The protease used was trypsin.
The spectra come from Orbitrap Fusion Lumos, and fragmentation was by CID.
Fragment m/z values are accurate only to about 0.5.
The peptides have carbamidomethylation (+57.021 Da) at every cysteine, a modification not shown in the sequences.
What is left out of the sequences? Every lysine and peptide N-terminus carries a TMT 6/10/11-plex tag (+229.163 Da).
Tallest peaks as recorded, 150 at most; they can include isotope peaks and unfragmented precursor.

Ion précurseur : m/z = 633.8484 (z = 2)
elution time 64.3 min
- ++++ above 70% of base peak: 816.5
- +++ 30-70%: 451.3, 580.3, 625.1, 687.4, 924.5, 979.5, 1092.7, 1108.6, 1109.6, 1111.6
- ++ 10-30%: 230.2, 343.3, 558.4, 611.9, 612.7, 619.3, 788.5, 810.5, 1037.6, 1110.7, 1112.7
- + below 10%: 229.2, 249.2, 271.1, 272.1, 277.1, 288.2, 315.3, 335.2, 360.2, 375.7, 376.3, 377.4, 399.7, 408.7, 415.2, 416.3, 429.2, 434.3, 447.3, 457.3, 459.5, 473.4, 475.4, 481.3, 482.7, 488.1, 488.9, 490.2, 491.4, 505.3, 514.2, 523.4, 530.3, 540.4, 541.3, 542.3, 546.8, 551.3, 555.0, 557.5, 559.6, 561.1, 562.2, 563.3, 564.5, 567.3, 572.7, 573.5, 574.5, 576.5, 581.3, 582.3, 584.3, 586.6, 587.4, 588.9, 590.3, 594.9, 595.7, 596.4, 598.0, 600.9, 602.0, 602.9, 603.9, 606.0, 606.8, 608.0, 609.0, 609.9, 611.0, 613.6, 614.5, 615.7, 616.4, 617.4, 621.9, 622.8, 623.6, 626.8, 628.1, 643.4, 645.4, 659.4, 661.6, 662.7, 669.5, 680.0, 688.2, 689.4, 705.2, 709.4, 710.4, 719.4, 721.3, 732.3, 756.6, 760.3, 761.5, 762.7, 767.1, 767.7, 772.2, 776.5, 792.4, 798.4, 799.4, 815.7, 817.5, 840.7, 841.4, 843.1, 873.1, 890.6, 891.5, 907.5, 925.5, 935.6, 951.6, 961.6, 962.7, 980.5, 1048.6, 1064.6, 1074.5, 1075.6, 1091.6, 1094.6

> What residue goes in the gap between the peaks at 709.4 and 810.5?
The residue mass of threonine (T) is 101.0, which matches the gap of 101.1.

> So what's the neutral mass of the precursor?
It comes to 1265.682 Da, via (m/z − 1.00728) × 2.

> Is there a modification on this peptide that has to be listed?
Nope.

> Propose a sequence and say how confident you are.
LNTEEYLR
Confidence: 99%
Could also be: n/a

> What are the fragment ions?
288.2 y2
315.3 a1
343.3 b1
434.3 y3-NH3
451.3 y3
457.3 b2
530.3 a3
540.4 b3-H2O
558.4 b3
559.6 b3 iso1
580.3 y4
581.3 y4 iso1
625.1 p-H2O^2
669.5 b4-H2O
687.4 b4
709.4 y5
710.4 y5 iso1
788.5 a5
792.4 y6-H2O
810.5 y6
816.5 b5
817.5 b5 iso1
907.5 y7-NH3
924.5 y7
925.5 y7 iso1
961.6 b6-H2O
962.7 b6-H2O iso1
979.5 b6
980.5 b6 iso1
1092.7 b7

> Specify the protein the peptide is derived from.
Kinetochore-associated protein 1 (KNTC1, P50748), residues 1757 to 1764.